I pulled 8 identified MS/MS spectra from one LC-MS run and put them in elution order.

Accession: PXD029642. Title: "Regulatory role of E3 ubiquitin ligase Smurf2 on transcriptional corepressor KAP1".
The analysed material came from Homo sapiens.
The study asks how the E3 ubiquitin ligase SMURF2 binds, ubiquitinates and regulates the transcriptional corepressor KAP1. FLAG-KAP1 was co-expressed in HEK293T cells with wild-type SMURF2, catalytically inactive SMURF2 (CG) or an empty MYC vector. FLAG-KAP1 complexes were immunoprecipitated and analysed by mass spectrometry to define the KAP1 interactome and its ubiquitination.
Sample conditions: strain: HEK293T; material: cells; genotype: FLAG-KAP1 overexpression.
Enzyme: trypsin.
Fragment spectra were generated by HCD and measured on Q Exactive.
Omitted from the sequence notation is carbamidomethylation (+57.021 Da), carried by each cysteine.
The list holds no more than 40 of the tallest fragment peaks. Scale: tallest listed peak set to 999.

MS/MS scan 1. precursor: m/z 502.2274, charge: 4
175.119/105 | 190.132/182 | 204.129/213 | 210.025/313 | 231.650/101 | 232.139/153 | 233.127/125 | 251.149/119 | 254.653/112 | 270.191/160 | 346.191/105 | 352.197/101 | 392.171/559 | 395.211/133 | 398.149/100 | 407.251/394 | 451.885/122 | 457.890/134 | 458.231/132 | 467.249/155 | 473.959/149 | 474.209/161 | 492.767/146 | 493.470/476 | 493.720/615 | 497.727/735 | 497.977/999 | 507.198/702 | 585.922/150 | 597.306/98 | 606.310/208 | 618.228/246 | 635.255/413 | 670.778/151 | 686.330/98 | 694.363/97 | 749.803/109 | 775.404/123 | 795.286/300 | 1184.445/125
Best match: RIHTGEKPYECQDCGR
P(correct): 99%
Annotated peaks: prec-NH3++++ (497.977), prec-H2O++++ (497.727), y4 (507.198), y3 (392.171), y5 (635.255), b3 (407.251), y6 (795.286), y5-NH3 (618.228), b3++ (204.129), b10++ (606.310), b2 (270.191), y2 (232.139), b11+++ (457.890), y9 (1184.445), internal IH (251.149), b4++ (254.653), y12++ (749.803), y1 (175.119), internal IHT (352.197), y6++ (398.149), b10-H2O++ (597.306), b11++ (686.330), b6 (694.363)

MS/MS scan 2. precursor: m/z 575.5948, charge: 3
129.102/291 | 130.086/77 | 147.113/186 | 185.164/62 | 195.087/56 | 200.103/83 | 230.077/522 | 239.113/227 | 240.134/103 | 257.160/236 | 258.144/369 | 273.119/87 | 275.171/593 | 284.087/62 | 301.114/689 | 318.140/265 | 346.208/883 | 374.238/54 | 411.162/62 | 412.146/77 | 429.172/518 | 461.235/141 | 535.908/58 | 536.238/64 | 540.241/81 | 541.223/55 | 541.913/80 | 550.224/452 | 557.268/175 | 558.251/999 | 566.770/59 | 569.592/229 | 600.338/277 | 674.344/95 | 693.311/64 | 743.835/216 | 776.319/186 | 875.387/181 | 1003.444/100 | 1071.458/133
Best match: THTGEKPYTCSVCGK
P(correct): 90%
Annotated peaks: y1-H2O (129.102), prec-H2O+++ (569.592), b2 (239.113), y13++ (743.835), y1 (147.113), y9 (1071.458), y14+++ (541.913), y1-NH3 (130.086), y12++ (693.311), y9++ (536.238)
Probably co-isolated: RYDDPEVQK (2+, m/z 575.28): y2 (275.171), y3 (374.238), b4 (550.224), y5 (600.338), b6 (776.319), b7 (875.387), b8 (1003.444)

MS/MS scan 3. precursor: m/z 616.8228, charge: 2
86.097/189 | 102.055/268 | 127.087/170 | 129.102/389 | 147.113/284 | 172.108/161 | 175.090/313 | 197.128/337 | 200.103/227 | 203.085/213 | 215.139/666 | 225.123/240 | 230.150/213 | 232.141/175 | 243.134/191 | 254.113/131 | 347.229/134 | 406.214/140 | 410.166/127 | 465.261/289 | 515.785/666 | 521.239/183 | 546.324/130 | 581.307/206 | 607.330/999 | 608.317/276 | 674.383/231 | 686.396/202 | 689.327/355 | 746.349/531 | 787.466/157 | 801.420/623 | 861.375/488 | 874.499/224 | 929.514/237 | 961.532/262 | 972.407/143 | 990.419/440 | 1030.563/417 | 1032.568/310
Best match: AMTKDNNLLGR
P(correct): 99%
Annotated peaks: y9++ (515.785), y7 (801.420), y9 (1030.563), a2 (175.090), y8++ (465.261), prec-NH3++ (608.317), y8 (929.514), b2 (203.085), y10++ (581.307), y6 (686.396), immonium L/I (86.097), y2 (232.141)
Probably co-isolated: QAASSLQQASLK (2+, m/z 616.34): y1 (147.113), b2 (200.103), y3 (347.229), y5 (546.324), y6 (674.383), y7 (787.466), y8 (874.499), y9 (961.532), y10 (1032.568)

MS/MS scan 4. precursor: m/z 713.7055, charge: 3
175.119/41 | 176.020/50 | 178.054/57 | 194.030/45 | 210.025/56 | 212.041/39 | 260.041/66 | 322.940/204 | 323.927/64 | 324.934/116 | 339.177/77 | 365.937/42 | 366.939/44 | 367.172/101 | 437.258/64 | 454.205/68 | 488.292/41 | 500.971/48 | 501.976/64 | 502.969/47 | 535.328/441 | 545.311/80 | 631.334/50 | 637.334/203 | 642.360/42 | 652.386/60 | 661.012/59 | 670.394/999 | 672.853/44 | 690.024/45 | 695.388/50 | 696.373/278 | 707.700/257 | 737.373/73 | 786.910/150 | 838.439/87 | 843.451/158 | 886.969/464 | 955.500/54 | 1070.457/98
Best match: ASAHSIVECDPVRKEVSVR
P(correct): 90%
Annotated peaks: y15++ (886.969), y9++ (535.328), prec-H2O+++ (707.700), y16+++ (637.334), y14++ (843.451), y13++ (786.910), b4 (367.172), b10 (1070.457), a4 (339.177), y12++ (737.373), b5 (454.205), y17+++ (661.012), y16++ (955.500), y18+++ (690.024), y11++ (672.853), y1 (175.119)

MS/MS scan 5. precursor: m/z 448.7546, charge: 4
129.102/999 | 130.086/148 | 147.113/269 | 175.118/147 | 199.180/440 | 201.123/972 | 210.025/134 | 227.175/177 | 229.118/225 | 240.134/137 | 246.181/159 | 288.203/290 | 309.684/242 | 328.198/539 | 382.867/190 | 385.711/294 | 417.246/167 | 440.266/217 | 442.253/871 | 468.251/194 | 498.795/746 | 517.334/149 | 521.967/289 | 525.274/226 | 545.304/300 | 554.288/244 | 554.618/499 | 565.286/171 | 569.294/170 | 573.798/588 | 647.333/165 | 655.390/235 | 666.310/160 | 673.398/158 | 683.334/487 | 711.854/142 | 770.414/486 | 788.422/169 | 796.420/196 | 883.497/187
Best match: DIKPDNLLLDSKGHVK
P(correct): 99%
Annotated peaks: y1-H2O (129.102), a2 (201.123), y8++ (442.253), y9++ (498.795), y6++ (328.198), b6 (683.334), y7 (770.414), internal LL-CO (199.180), y7++ (385.711), y14+++ (521.967), y1 (147.113), y6 (655.390), b2 (229.118), y4 (440.266), b7 (796.420), y8 (883.497), internal LL (227.175), b5 (569.294), b6-NH3 (666.310), y2 (246.181), y1-NH3 (130.086)
Probably co-isolated: LQKEFPNFDKQELR (4+, m/z 448.74): y1 (175.118), y2 (288.203), y3 (417.246), y4 (545.304), y5 (673.398), y6 (788.422)

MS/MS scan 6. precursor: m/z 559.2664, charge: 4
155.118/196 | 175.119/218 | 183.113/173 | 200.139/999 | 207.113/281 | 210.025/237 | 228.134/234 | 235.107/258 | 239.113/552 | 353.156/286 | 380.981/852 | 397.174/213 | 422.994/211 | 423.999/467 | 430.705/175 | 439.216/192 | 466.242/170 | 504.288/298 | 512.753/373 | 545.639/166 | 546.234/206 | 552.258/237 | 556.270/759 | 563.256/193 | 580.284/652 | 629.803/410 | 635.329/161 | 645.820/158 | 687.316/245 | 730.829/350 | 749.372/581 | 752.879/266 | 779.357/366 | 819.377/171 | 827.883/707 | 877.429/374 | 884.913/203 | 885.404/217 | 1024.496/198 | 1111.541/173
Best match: NLTHNPPSDFSFQNMNSKR
P(correct): 99%
Annotated peaks: a2 (200.139), y9++ (556.270), y14++ (827.883), b5 (580.284), y6 (749.372), internal TH (239.113), y10++ (629.803), y7 (877.429), y8++ (512.753), y13++ (779.357), y12++ (730.829), y4 (504.288), internal THN (353.156), internal FS-CO (207.113), internal FS (235.107), y11++ (687.316), y14+++ (552.258), b2 (228.134), y1 (175.119), internal PPSD (397.174), y15++ (884.913), y8 (1024.496), b5-NH3 (563.256), y7++ (439.216), y7-NH3++ (430.705), y9 (1111.541), y14-NH3++ (819.377), b4 (466.242), y5 (635.329)

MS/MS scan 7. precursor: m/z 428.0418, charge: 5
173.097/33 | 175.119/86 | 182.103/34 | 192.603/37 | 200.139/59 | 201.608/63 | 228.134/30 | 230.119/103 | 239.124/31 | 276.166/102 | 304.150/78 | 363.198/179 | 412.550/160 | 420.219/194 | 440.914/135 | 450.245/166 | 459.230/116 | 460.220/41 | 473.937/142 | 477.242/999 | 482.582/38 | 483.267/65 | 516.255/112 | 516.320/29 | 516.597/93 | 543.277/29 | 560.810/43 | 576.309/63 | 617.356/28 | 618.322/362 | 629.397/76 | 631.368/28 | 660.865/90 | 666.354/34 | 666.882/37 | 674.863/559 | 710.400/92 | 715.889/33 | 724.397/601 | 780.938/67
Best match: DAKLDKAQIHDLVLVGGSTR
P(correct): 99%
Annotated peaks: y5 (477.242), b13++ (724.397), b12++ (674.863), b11++ (618.322), y4 (420.219), y3 (363.198), b12+++ (450.245), b11+++ (412.550), y5-H2O (459.230), y5-H2O++ (230.119), y2 (276.166), y1 (175.119), b14++ (780.938), b13+++ (483.267), y4-H2O++ (201.608), y6 (576.309), internal AK (200.139), b10++ (560.810), b12-NH3++ (666.354), y3++ (182.103), y3-H2O++ (173.097), b13-NH3++ (715.889), y5++ (239.124), b5 (543.277)

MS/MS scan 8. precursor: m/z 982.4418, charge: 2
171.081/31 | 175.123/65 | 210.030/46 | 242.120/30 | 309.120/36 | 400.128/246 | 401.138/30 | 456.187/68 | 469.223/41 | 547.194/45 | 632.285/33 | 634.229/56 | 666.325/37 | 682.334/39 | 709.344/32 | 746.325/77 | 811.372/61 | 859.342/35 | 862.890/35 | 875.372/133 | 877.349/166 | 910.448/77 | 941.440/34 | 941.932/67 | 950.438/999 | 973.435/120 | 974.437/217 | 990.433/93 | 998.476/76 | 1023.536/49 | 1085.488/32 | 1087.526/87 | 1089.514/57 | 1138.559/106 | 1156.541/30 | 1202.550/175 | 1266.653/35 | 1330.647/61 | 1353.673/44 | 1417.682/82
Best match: [-17.0265]-QQCFSKDIVENYFM[+15.9949]R
P(correct): 99%
Annotated peaks: prec-CH4SO++ (950.438), b3 (400.128), y7 (974.437), y9 (1202.550), b7 (877.349), y6 (875.372), prec-H2O++ (973.435), y9-CH4SO (1138.559), b8 (990.433), y8 (1087.526), y11 (1417.682), y5 (746.325), y7-CH4SO (910.448), y6-CH4SO (811.372), y10 (1330.647), b9 (1089.514), b5 (634.229), b4 (547.194), y11-CH4SO (1353.673), y3 (469.223), y5-CH4SO (682.334), b7-H2O (859.342), y10-CH4SO (1266.653), y13++ (862.890), y4 (632.285), y11++ (709.344)